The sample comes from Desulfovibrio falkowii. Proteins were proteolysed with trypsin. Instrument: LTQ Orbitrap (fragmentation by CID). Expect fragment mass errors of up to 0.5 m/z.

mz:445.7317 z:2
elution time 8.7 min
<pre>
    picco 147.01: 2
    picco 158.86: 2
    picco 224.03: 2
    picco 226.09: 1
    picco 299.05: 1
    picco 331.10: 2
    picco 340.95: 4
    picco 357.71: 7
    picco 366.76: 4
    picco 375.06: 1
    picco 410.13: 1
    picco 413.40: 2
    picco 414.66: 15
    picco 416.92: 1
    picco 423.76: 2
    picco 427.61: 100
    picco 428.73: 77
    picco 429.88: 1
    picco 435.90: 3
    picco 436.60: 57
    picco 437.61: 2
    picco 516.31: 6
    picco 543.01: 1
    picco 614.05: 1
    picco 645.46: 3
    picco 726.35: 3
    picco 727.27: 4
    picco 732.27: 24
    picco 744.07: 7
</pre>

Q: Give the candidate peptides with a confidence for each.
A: GTSEANAIK
Reliability: very strong

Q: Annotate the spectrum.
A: 357.71 is y7-H2O++; 366.76 is y7++; 436.60 is p-H2O++; 516.31 is y5+; 645.46 is y6+; 726.35 is b8-H2O+; 727.27 is b8-NH3+; 732.27 is y7+; 744.07 is b8+

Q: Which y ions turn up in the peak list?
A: y5, y6 and y7.